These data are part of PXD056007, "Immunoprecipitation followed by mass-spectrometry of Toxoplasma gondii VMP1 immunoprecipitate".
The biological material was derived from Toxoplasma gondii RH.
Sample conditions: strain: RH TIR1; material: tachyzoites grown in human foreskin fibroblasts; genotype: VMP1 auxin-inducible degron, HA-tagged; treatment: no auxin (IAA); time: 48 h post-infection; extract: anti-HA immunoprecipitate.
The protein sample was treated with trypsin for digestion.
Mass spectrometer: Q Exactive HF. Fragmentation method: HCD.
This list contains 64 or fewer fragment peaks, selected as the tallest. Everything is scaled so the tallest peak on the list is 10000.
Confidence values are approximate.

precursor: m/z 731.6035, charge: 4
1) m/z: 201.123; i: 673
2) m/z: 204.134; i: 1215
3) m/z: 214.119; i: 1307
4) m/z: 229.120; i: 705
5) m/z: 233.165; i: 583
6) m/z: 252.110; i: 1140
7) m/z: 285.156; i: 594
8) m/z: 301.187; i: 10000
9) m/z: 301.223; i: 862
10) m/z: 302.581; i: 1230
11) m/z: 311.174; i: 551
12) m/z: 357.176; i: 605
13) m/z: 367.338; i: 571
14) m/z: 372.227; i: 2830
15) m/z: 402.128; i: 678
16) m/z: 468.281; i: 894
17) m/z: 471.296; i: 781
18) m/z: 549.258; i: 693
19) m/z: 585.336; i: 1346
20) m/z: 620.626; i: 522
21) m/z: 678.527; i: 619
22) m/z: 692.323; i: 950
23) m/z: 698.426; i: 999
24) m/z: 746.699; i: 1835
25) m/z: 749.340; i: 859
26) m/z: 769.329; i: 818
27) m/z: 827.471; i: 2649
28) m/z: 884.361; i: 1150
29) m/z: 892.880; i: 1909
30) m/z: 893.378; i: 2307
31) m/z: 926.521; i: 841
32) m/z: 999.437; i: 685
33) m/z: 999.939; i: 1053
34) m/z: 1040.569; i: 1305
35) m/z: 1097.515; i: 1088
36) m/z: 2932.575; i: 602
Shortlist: no confident match
Precursor neutral mass: 2922.385 Da